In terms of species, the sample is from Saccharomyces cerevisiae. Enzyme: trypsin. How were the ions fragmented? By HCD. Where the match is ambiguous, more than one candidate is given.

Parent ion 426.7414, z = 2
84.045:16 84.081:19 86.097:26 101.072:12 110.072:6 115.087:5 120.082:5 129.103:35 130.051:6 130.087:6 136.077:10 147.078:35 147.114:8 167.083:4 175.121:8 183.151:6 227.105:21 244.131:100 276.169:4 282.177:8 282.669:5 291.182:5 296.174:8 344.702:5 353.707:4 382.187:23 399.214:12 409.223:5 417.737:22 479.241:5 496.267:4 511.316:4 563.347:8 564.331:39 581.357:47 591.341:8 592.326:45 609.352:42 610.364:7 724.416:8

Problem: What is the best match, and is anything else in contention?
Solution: QNRPLPQ
Certainty: secure

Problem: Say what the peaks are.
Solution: 84.045 [imm(Q-17)]; 86.097 [imm(L/I)]; 101.072 [a1]; 130.051 [y1-17]; 147.078 [y1]; 227.105 [y2-17]; 244.131 [y2]; 296.174 [b5-18(2+)]; 344.702 [b6-18(2+)]; 353.707 [b6(2+)]; 382.187 [b3-17]; 399.214 [b3]; 417.737 [precursor-18(2+)]; 479.241 [b4-17]; 496.267 [b4]; 581.357 [a5]; 591.341 [b5-18]; 592.326 [b5-17]; 609.352 [b5]; 724.416 [y6]

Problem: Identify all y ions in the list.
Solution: y1, y2 and y6.

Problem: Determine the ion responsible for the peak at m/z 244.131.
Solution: The m/z 244.131 peak is y2, meaning the last 2 residues (PQ), charge 1+.

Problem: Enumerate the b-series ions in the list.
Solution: b3, b4, b5 and b6.

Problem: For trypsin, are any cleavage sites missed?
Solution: Zero missed sites.